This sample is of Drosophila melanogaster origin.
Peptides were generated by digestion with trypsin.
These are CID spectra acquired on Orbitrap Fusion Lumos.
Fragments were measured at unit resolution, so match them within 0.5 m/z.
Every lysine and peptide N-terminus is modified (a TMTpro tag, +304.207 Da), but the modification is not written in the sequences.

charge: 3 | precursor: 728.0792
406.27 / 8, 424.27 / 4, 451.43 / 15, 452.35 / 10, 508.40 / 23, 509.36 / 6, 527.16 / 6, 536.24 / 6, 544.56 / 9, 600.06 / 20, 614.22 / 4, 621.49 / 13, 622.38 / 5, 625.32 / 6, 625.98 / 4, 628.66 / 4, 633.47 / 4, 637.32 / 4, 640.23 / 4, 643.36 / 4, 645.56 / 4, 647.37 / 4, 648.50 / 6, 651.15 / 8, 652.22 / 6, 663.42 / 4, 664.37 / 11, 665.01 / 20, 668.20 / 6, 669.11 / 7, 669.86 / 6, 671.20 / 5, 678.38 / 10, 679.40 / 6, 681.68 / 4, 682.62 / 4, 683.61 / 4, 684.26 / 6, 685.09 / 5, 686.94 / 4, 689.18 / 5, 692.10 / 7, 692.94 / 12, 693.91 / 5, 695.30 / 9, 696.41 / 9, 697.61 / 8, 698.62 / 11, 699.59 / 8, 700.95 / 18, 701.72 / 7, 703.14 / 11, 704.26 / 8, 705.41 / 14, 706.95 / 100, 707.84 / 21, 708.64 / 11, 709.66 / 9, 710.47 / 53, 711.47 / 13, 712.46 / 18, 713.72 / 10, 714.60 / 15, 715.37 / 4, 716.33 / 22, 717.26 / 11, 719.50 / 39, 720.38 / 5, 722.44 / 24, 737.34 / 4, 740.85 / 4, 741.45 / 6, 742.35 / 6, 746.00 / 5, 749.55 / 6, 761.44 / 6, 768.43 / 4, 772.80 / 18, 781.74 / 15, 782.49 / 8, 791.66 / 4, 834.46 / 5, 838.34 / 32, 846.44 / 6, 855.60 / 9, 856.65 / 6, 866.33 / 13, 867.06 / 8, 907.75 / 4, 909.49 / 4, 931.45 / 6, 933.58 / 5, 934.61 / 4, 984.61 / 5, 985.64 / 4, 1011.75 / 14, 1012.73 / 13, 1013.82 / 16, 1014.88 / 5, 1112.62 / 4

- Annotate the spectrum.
  451.43: y(1) | 508.40: y(2) | 509.36: y(2) 13C | 600.06: b(8) 2+ | 621.49: y(3) | 622.38: y(3) 13C | 664.37: b(9) 2+ | 722.44: precursor-H2O 3+ | 768.43: y(4) | 838.34: b(12) 2+ | 855.60: y(5) | 856.65: y(5) 13C | 866.33: y(13) 2+ or b(13) 2+ | 933.58: b(6) | 934.61: b(6) 13C | 984.61: y(6) | 985.64: y(6) 13C | 1112.62: y(7)

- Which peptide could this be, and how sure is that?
  FPALLSHQESM[+15.9949]IGK - firm

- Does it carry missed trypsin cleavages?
  No missed sites.

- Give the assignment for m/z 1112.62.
  The peak at m/z 1112.62 is the ion y(7), which here means the last 7 residues (QESMIGK), charge 1+.

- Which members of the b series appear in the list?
  b6, b8, b9 and b12.

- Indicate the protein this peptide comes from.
  Large ribosomal subunit protein uL1 (RpL10Ab, Q9VTP4), residues 134 to 147.